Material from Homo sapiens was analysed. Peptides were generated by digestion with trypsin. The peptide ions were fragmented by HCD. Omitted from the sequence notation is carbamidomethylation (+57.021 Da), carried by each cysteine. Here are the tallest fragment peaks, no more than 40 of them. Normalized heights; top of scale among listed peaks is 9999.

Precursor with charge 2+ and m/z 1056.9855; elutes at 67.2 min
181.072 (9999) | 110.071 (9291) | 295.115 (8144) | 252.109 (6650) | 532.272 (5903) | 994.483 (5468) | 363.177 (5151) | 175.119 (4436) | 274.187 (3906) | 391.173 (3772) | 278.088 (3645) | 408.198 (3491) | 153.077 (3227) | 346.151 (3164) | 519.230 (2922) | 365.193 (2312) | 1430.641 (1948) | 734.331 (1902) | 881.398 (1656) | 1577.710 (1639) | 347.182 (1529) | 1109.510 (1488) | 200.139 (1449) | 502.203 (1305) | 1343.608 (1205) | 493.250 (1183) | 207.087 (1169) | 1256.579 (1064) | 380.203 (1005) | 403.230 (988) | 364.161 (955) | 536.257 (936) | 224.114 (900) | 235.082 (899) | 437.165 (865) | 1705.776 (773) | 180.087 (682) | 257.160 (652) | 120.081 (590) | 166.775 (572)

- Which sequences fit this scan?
  - [Carbamyl]-HNIQFSSFDIFSDEEVR, 0.99

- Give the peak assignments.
  immonium H: 110.07
immonium F: 120.08
a1: 153.08
y1: 175.12
b1: 181.07
y2-NH3: 257.16
y2: 274.19
b2-NH3: 278.09
b2: 295.12
a3: 380.20
b3-NH3: 391.17
y3: 403.23
b3: 408.20
internal SSFD: 437.17
b4-NH3: 519.23
y4: 532.27
b4: 536.26
y6: 734.33
y7: 881.40
y8: 994.48
y9: 1109.51
y10: 1256.58
y11: 1343.61
y12: 1430.64
y13: 1577.71
y14: 1705.78

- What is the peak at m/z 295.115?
  Peak m/z 295.115 -> b2: the first 2 residues (HN), charge 1+.